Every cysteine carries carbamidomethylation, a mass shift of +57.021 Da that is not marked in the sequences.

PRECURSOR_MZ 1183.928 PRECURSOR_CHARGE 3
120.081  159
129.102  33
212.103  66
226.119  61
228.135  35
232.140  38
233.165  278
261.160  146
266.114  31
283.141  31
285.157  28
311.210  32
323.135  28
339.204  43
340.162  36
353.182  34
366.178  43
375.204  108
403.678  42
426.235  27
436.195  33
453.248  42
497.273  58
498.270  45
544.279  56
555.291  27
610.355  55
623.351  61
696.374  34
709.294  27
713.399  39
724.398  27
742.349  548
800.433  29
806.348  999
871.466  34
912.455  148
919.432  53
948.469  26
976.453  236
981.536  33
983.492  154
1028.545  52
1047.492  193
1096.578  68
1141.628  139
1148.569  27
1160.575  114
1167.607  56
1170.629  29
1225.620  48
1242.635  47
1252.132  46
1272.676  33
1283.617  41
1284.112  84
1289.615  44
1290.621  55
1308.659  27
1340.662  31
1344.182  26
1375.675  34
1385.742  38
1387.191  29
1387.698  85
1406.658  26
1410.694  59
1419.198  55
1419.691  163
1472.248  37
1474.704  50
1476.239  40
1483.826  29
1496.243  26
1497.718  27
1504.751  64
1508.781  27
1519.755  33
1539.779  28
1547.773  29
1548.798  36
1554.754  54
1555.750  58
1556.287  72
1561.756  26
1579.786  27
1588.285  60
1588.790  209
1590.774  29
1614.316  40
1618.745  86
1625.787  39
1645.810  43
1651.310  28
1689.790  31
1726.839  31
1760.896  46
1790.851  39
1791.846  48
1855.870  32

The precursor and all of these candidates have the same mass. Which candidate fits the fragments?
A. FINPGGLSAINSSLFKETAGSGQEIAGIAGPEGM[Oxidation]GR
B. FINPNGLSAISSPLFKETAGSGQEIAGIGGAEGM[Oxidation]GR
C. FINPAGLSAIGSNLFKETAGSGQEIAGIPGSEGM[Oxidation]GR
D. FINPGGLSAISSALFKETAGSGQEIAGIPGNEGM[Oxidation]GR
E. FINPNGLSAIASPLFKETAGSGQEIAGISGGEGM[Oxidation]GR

C; FINPAGLSAIGSNLFKETAGSGQEIAGIPGSEGM[Oxidation]GR.

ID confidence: near certain
Annotated peaks: 232.140 -> y2 | 436.195 -> y4 | 709.294 -> y7 | 806.348 -> y8 | 403.678 -> y8²⁺ | 919.432 -> y9 | 976.453 -> y10 | 1047.492 -> y11 | 1160.575 -> y12 | 1289.615 -> y13 | 1474.704 -> y15 | 1618.745 -> y17 | 1689.790 -> y18 | 1790.851 -> y19 | 1283.617 -> y26²⁺ | 1375.675 -> y28²⁺ | 1419.198 -> y29²⁺ | 1539.779 -> y32²⁺ | 1588.285 -> y33²⁺ | 261.160 -> b2 | 375.204 -> b3 | 713.399 -> b7 | 800.433 -> b8 | 871.466 -> b9 | 742.349 -> y8-CH4SO | 912.455 -> y10-CH4SO | 983.492 -> y11-CH4SO | 1096.578 -> y12-CH4SO | 1497.718 -> y16-CH4SO | 1554.754 -> y17-CH4SO | 1625.787 -> y18-CH4SO | 1726.839 -> y19-CH4SO | 1855.870 -> y20-CH4SO | 1387.191 -> y29-CH4SO²⁺ | 1410.694 -> y29-NH3²⁺ | 1556.287 -> y33-CH4SO²⁺ | 1579.786 -> y33-NH3²⁺ | 696.374 -> b7-NH3 | 1225.620 -> b13-NH3 | 1548.798 -> b32-H2O²⁺ | 1651.310 -> b34-NH3²⁺ | 233.165 -> a2 | 212.103 -> internal NP | 226.119 -> internal PAG | 228.135 -> internal IN | 283.141 -> internal NPA | 339.204 -> internal PAGL | 340.162 -> internal NPAG | 426.235 -> internal PAGLS | 497.273 -> internal PAGLSA | 120.081 -> immonium F | 1284.112 -> y26²⁺ 13C | 1290.621 -> y13 13C | 1387.698 -> y29-CH4SO²⁺ 13C | 1419.691 -> y29²⁺ 13C | 1555.750 -> y17-CH4SO 13C | 1588.790 -> y33²⁺ 13C | 1791.846 -> y19 13C